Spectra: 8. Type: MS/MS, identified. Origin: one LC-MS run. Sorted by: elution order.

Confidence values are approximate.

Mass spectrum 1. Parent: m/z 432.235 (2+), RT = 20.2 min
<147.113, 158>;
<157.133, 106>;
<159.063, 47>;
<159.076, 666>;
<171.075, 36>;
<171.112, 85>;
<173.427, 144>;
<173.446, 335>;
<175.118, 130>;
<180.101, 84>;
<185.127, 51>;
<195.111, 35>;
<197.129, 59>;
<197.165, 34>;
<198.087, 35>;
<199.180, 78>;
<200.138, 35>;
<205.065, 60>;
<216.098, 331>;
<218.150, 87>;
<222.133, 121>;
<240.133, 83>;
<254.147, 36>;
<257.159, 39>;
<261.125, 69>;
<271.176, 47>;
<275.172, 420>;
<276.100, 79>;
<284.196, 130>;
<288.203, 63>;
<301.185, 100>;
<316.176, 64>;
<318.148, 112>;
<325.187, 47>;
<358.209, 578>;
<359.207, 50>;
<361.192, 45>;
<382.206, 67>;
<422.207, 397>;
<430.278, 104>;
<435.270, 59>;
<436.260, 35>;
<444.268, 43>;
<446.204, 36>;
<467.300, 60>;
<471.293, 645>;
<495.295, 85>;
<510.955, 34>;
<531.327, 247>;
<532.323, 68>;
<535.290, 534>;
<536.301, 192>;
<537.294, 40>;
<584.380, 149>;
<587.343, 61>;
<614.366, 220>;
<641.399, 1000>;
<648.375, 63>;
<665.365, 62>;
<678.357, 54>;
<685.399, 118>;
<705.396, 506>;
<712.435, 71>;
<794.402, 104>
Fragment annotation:
- 147.11: y1 +K
- 218.15: y2 +A
- 275.17: y3 +G
- 422.21: y4 +M[+15.9949]
- 535.29: y5 +I
- 648.38: y6 +I
- 705.40: y7 +G
- 159.08: b2 +SA
- 216.10: b3 +G
- 200.14: y2-H2O
- 257.16: y3-H2O
- 358.21: y4-CH4SO
- 471.29: y5-CH4SO
- 584.38: y6-CH4SO
- 316.18: y6-NH3^2+
- 641.40: y7-CH4SO
- 712.44: y8-CH4SO
- 198.09: b3-H2O
- 276.10: int. M[+15.9949]GA
- 284.20: int. GII
- 318.15: int. IM[+15.9949]G
Top candidate: SAGIIM[+15.9949]GAK
Reliability: almost certain
Other possibilities: n/a
Monoisotopic mass: 862.4582 Da | Organism: Clostridioides difficile | Residues the ladder does not order: S1-A2

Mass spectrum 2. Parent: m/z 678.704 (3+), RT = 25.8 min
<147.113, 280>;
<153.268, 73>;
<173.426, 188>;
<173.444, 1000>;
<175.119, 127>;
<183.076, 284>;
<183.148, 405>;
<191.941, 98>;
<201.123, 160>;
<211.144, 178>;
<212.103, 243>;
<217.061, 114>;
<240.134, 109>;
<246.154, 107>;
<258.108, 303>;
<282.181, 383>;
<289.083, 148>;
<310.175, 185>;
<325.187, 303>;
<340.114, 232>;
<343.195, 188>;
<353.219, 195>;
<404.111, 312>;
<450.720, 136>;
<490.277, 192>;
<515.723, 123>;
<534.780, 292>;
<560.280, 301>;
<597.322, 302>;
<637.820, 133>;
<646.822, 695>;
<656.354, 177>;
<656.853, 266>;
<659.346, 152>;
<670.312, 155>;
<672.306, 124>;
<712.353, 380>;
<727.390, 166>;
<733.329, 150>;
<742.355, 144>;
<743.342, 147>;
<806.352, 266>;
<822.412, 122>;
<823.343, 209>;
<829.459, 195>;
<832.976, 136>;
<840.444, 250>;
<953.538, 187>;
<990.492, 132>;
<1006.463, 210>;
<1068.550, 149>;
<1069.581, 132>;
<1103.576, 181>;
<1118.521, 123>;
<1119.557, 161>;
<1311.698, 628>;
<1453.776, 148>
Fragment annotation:
- 147.11: y1 +K
- 829.46: y8
- 1311.70: y13
- 656.35: y13^2+
- 1453.78: y15 +AA
- 727.39: y15^2+
- 258.11: b3 +EAG
- 183.08: b2-H2O
- 656.85: y13^2+ iso1
Top candidate: EAGIPIAAPSANISGRPSPTK
Reliability: highly likely
Other possibilities: n/a
Monoisotopic mass: 2033.0906 Da | Organism: Clostridioides difficile | Residues the ladder does not order: E1-G3, I4-I6, P9-I13, S14-T20

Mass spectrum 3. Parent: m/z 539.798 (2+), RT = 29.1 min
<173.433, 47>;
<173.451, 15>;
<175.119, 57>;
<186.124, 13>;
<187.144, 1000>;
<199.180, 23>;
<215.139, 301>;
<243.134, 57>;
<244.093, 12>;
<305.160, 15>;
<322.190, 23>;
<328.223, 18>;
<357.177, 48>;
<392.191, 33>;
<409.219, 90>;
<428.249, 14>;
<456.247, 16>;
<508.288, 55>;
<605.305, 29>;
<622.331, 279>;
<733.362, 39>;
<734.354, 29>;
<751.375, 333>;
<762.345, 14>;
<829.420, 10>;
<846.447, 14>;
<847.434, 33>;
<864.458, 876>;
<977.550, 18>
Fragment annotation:
- 175.12: y1 +R
- 322.19: y2 +F
- 409.22: y3 +S
- 508.29: y4 +V
- 622.33: y5 +N
- 751.38: y6 +E
- 864.46: y7 +L
- 977.55: y8 +I
- 215.14: b2 +TI
- 328.22: b3 +L
- 305.16: y2-NH3
- 392.19: y3-NH3
- 605.31: y5-NH3
- 733.36: y6-H2O
- 734.35: y6-NH3
- 846.45: y7-H2O
- 847.43: y7-NH3
- 187.14: a2
- 243.13: int. LE
- 244.09: int. EN
- 357.18: int. LEN
- 456.25: int. LENV
Top candidate: TILENVSFR
Reliability: almost certain
Other possibilities: n/a
Monoisotopic mass: 1077.5819 Da | Organism: Clostridioides difficile | Residues the ladder does not order: none

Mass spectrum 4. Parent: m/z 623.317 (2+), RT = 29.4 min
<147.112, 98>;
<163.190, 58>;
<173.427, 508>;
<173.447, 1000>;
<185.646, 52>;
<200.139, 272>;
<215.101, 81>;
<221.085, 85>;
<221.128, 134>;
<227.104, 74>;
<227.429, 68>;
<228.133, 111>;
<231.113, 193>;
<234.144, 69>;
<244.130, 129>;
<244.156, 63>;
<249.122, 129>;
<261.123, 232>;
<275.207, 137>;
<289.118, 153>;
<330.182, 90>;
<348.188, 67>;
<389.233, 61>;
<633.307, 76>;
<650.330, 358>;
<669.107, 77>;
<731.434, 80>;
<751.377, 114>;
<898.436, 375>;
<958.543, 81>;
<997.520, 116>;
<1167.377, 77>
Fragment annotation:
- 650.33: y5
- 751.38: y6 +T
- 898.44: y7 +F
- 997.52: y8 +V
- 249.12: b2 +FT
- 348.19: b3 +V
- 633.31: y5-NH3
- 231.11: b2-H2O
- 330.18: b3-H2O
- 221.13: a2
Top candidate: FTVFTPTYNR
Reliability: highly likely
Other possibilities: n/a
Monoisotopic mass: 1244.6190 Da | Organism: Clostridioides difficile | Residues the ladder does not order: F1-T2, P6-R10

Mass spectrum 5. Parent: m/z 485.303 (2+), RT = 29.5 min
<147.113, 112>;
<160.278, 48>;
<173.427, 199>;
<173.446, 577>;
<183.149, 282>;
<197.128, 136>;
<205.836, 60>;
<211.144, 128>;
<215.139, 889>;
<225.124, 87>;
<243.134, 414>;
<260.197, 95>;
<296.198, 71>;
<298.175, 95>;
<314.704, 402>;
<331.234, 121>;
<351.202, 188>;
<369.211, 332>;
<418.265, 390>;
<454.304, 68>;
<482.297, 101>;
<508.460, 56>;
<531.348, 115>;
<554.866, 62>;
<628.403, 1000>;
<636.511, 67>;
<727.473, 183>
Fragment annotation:
- 147.11: y1 +K
- 260.20: y2 +L
- 331.23: y3 +A
- 418.27: y4 +S
- 531.35: y5 +I
- 628.40: y6 +P
- 314.70: y6^2+
- 727.47: y7 +V
- 243.13: b2 +EI
- 225.12: b2-H2O
- 215.14: a2
- 183.15: int. PI-CO
- 197.13: int. VP
- 211.14: int. PI
- 298.18: int. PIS
- 369.21: int. PISA
- 482.30: int. PISAL
Top candidate: EIVPISALK
Reliability: almost certain
Other possibilities: n/a
Monoisotopic mass: 968.5906 Da | Organism: Clostridioides difficile | Residues the ladder does not order: E1-I2

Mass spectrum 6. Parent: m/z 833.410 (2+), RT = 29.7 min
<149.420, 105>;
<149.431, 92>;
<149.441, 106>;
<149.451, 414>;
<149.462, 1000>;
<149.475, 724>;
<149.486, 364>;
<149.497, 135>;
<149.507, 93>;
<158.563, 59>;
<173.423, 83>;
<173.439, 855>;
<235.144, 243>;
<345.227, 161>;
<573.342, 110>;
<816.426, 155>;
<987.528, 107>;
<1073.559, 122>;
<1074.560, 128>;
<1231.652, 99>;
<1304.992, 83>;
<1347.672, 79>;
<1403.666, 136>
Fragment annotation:
- 345.23: y3 +LGR
- 573.34: y5 +LD
- 816.43: y7 +QD
- 1073.56: y10 +SGL
- 1231.65: y12 +GT
- 1403.67: y14 +GD
- 235.14: a2
- 1074.56: y10 iso1
Top candidate: VYGDGTSGLQDLDLGR
Reliability: highly likely
Other possibilities: n/a
Monoisotopic mass: 1664.8006 Da | Organism: Clostridioides difficile | Residues the ladder does not order: V1-Y2, G3-D4, G5-T6, S7-L9, Q10-D11, L12-D13, L14-R16

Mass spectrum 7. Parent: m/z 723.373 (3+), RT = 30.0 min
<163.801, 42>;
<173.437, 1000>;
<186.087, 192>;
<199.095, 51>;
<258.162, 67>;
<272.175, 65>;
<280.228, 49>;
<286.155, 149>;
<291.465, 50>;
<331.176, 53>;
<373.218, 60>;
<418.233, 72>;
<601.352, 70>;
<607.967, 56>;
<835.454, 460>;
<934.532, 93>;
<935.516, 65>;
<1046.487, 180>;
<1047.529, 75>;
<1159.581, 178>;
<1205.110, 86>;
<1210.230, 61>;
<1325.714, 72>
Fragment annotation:
- 601.35: y5
- 835.45: y7 +PH
- 418.23: y7^2+
- 934.53: y8 +V
- 1325.71: y11 +DYL
- 186.09: b2 +AN
Top candidate: ANLNTTDIDYLVPHQANIR
Reliability: highly likely
Other possibilities: n/a
Monoisotopic mass: 2167.1022 Da | Organism: Clostridioides difficile | Residues the ladder does not order: A1-N2, L3-I8, D9-L11, P13-H14, Q15-R19

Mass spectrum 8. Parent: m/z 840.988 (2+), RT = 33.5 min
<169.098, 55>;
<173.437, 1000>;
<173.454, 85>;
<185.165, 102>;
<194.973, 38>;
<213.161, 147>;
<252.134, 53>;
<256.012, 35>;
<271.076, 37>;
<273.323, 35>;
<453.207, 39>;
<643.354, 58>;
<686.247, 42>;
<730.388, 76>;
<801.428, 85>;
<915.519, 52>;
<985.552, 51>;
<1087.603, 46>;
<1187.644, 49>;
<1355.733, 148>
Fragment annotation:
- 643.35: y6
- 730.39: y7 +S
- 801.43: y8 +A
- 985.55: y10 +AL
- 1187.64: y12 +TT
- 1355.73: y14 +PA
- 213.16: b2 +VL
- 185.17: a2
Top candidate: VLLPATTALASINPSGR
Reliability: highly likely
Other possibilities: n/a
Monoisotopic mass: 1679.9570 Da | Organism: Clostridioides difficile | Residues the ladder does not order: V1-L2, P4-A5, A8-L9, I12-R17

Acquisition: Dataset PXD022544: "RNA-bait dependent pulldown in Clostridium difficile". Sampled organism(s): Clostridioides difficile 630. The sample: strain: 630; material: cell lysate; extract: RNA-bait pull-down eluate (streptavidin beads). Digestion protease: trypsin. Measured on Orbitrap Fusion (HCD).